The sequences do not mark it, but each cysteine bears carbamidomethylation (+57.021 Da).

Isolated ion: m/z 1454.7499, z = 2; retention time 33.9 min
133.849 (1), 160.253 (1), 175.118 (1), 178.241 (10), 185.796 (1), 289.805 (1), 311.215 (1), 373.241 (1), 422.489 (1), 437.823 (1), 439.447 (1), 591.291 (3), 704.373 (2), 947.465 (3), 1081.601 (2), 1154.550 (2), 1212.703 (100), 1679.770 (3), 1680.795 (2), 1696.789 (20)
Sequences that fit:
  GYDIVHTHNSSPQLFVAIANLYRHR	60%
Peak labels:
133.849 1 n/a
160.253 1 n/a
175.118 1 y1
178.241 10 n/a
185.796 1 n/a
289.805 1 n/a
311.215 1 n/a
373.241 1 n/a
422.489 1 n/a
437.823 1 n/a
439.447 1 n/a
591.291 3 n/a
704.373 2 n/a
947.465 3 n/a
1081.601 2 n/a
1154.550 2 n/a
1212.703 100 y10
1679.770 3 b15-NH3
1680.795 2 n/a
1696.789 20 b15

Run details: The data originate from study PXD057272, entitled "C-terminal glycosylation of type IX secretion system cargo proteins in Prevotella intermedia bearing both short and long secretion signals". The sample material stems from Prevotella intermedia ATCC 25611 = DSM 20706. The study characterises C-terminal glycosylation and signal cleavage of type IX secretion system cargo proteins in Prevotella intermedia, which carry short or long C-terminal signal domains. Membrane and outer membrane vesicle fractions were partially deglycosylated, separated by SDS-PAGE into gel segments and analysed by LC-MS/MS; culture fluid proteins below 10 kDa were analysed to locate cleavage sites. Sample conditions: strain: ATCC 25611; medium: brain-heart infusion and tryptic soy broth with hemin, vitamin K and cysteine; time: 24 h growth. The proteins had been digested by trypsin. Acquisition was done on Orbitrap Fusion Lumos.